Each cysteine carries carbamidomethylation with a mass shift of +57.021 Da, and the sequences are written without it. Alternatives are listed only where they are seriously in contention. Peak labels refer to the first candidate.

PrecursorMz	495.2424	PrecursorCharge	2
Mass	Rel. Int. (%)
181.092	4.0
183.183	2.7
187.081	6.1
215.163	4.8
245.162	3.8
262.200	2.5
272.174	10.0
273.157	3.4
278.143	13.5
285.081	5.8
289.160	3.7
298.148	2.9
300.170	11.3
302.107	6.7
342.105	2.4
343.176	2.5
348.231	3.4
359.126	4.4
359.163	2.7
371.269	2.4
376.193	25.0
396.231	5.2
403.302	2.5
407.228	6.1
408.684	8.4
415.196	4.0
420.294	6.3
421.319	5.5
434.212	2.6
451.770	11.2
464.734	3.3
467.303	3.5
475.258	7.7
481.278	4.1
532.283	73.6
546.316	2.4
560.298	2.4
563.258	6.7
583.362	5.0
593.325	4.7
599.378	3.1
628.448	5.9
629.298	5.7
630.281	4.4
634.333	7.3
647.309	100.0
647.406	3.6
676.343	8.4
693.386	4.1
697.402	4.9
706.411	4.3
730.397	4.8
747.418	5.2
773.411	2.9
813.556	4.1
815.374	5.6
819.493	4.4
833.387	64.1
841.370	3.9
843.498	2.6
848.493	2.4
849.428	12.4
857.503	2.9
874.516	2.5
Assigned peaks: 647.309 -> y6, 532.283 -> y5, 833.387 -> y7, 376.193 -> y3, 408.684 -> y7-NH3^2, 475.258 -> y4, 629.298 -> y6-H2O, 630.281 -> y6-NH3, 289.160 -> y2, 359.163 -> y3-NH3, 343.176 -> b2
Sequence: [Carbamyl]-LWDGVSNR
P(correct): 0.99
Elemental formula: C42H64N14O14 | Precursor mass error: -2.4 ppm | Protein match: Cleavage stimulation factor subunit 1 (CSTF1, Q05048) | Position in protein: 288-295 | Species: Homo sapiens | Measured neutral mass: 988.470 Da

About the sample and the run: The biological source of the sample is Homo sapiens. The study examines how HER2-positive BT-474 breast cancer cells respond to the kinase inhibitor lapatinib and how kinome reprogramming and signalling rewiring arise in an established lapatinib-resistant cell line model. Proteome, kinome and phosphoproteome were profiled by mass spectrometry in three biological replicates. Experimental condition: strain: BT-474; material: cultured breast cancer cells; extract: full proteome, hydrophilic strong anion exchange fractionation; fraction: 9. The peptides result from digestion with trypsin. Acquired with HCD fragmentation.